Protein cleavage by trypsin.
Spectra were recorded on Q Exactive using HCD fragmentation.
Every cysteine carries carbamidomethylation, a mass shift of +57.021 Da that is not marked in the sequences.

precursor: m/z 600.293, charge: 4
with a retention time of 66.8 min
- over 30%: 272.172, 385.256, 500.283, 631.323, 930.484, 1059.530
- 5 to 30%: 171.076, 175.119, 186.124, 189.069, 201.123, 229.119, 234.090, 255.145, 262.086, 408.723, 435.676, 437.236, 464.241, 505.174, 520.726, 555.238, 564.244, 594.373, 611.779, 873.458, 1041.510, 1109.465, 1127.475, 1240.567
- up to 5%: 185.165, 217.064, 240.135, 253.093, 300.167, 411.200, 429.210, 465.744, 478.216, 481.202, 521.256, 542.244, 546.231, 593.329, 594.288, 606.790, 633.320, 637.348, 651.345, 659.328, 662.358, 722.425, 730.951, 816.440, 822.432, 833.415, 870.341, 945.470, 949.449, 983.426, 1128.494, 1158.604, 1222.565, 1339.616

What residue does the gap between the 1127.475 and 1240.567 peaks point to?
The gap comes to 113.092. The residue that fits is leucine or isoleucine (L/I), residue mass 113.084.

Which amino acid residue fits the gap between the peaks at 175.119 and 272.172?
The residue mass of proline (P) is 97.053, which matches the gap of 97.053.

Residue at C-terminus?
Arginine (R).

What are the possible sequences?
CTQDLHDLGSLVEGK(+114.04)MDIPR [very high, 99%]

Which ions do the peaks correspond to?
175.12: y1; 201.12: int. SL; 229.12: int. DL; 234.09: a2; 253.09: int. HD; 255.15: y2-NH3; 262.09: b2; 272.17: y2; 300.17: int. GK(+114.04); 385.26: y3; 411.20: int. EGK(+114.04)-H2O; 429.21: int. EGK(+114.04); 435.68: b7++; 437.24: y6++; 465.74: y7++; 481.20: int. DLHD; 500.28: y4; 505.17: b4; 520.73: b9++; 521.26: y8-H2O++; 546.23: int. GK(+114.04)MD; 555.24: b10-H2O++; 564.24: b10++; 611.78: b11-H2O++; 631.32: y5; 822.43: y14++; 870.34: b7; 873.46: y6; 930.48: y7; 983.43: b8; 1041.51: y8-H2O; 1059.53: y8; 1109.47: b10-H2O; 1127.48: b10; 1158.60: y9; 1222.57: b11-H2O; 1240.57: b11

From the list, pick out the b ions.
b2, b4, b7, b8, b9, b10 and b11.

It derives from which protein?
E3 ubiquitin-protein ligase RNF213 (Rnf213, E9Q555), residues 390 to 409.

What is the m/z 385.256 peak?
You are looking at y3 at m/z 385.256, which corresponds to the last 3 residues (IPR), charge 1+.